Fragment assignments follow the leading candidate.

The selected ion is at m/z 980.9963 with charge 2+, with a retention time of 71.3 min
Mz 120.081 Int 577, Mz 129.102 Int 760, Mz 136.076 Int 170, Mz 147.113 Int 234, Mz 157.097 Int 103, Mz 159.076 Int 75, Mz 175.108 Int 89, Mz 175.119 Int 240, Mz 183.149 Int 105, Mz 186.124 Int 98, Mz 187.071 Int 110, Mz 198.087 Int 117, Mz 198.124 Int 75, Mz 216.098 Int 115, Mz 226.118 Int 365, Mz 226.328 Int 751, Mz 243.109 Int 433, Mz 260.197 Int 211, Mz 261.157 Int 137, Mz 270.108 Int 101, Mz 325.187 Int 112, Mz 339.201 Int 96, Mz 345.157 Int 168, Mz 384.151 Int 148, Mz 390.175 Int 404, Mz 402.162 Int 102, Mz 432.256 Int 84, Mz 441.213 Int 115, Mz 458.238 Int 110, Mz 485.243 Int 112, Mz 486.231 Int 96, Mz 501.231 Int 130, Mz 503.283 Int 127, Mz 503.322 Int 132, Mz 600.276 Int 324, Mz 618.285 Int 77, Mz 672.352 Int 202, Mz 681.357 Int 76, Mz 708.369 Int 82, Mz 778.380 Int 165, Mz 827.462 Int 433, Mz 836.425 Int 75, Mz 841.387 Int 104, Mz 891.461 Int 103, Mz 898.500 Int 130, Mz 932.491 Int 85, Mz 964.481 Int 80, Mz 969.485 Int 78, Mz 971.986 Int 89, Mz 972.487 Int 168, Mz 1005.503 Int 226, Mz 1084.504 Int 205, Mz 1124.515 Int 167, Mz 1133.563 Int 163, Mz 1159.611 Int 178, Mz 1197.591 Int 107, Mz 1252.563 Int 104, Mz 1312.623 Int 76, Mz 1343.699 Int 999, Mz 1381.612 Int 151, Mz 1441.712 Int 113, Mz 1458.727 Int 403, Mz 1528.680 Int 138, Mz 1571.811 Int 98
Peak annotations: 120.081 = imm F; 129.102 = y1-H2O; 147.113 = y1; 243.109 = b2; 260.197 = y2; 339.201 = int. PLQ; 390.175 = b3; 486.231 = b4-NH3; 503.322 = y4; 600.276 = b5-H2O; 618.285 = b5; 672.352 = y11++; 778.380 = y6; 891.461 = y7; 971.986 = p-H2O++; 972.487 = p-NH3++; 1005.503 = y8; 1133.563 = y9; 1343.699 = y11; 1441.712 = y12-NH3; 1458.727 = y12; 1571.811 = y13
Possible identities:
* QNFIDPLQNLC[Carbamidomethyl]DKDLK [0.99]
Calculated monoisotopic mass: 1959.9724 Da
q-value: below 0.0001
From protein: Endophilin-A2 (Sh3gl1, O35964)
Position in protein: 137-152
Taxon: Rattus norvegicus
Stretches of unproven order: Q1-N2, P6-L7, C11-D12, K13-D14
Apparently also in the isolation window: DATNVGDEGGFAPNILENK, 2+, precursor 980.97. Ions: 187.071 = b2; 261.157 = y2; 402.162 = b4; 501.231 = b5; 503.283 = y4; 827.462 = y7; 898.500 = y8; 1159.611 = y11

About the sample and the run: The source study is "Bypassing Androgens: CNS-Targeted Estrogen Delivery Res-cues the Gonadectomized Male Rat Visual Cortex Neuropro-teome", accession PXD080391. Sample from Rattus norvegicus. Conditions of this sample: strain: Brown Norway; material: visual cortex; treatment: orchiectomy. Digested with trypsin. For these measurements the instrument was Orbitrap Exploris 480.